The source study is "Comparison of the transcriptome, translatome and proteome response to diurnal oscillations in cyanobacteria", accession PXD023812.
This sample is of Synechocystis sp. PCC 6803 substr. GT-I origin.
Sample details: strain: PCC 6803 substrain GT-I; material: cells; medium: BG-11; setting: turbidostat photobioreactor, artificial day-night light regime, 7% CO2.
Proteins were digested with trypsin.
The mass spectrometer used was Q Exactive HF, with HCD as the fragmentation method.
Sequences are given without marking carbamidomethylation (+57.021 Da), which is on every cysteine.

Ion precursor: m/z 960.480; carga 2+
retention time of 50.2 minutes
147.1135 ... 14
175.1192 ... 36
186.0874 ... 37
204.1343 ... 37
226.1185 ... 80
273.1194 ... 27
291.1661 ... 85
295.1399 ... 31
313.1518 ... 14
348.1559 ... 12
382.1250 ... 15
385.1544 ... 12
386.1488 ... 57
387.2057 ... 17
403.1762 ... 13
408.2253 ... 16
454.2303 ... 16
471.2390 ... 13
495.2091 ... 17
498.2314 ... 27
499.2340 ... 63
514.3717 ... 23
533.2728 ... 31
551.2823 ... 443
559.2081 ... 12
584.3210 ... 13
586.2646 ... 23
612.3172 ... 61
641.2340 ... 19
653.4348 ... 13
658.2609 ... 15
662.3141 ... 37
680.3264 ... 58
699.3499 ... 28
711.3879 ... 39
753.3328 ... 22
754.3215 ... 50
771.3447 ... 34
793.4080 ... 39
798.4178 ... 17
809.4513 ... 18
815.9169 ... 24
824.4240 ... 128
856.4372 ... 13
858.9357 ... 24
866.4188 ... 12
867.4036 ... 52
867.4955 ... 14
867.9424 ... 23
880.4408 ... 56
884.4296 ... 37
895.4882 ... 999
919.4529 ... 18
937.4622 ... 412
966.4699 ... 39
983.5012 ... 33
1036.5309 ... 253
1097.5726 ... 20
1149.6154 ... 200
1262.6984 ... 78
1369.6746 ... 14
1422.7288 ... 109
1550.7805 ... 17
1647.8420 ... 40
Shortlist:
#1 ANSPQCLLVGSLEPYSGK (0.99)
PTMs: only the fixed ones; Formula: C83H134N22O28S; Matched intensity: 69%; Cleavages seen: 16 of 17; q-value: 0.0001; Protein: Uncharacterized protein slr0039 (slr0039, Q55458); Protein positions: 2-19
Peaks accounted for: 551.28 (y5+), 937.46 (y9+), 1036.53 (y10+), 1149.62 (y11+), 824.42 (y15++), 1422.73 (y13+), 291.17 (y3+), 226.12 (int(PQ)), 1262.70 (y12+), 499.23 (int(PQCL)), 612.32 (int(PQCLL)), 680.33 (y6+), 386.15 (int(PQC)), 880.44 (y8+), 867.40 (b8-NH3+), 754.32 (b7-NH3+), 1647.84 (y15+), 793.41 (y7+), 966.47 (b9-NH3+), 711.39 (int(PQCLLV)), 186.09 (b2+), 662.31 (y6-H2O+), 204.13 (y2+), 884.43 (b8+), 771.34 (b7+), 983.50 (b9+), 295.14 (int(SPQ-H2O)), 533.27 (y5-H2O+), 273.12 (b3+), 498.23 (b5+), 858.94 (y16-H2O++), 815.92 (y15-NH3++), 867.94 (y16++), 753.33 (b7-H2O+), 641.23 (b6-NH3+), 919.45 (y9-H2O+), 387.21 (int(CLL)), 1550.78 (y14+), 454.23 (y4+), 658.26 (b6+), 147.11 (y1+), 1369.67 (b13+), 313.15 (int(SPQ)), 856.44 (a8+), 348.16 (int(PYS)), 866.42 (b8-H2O+)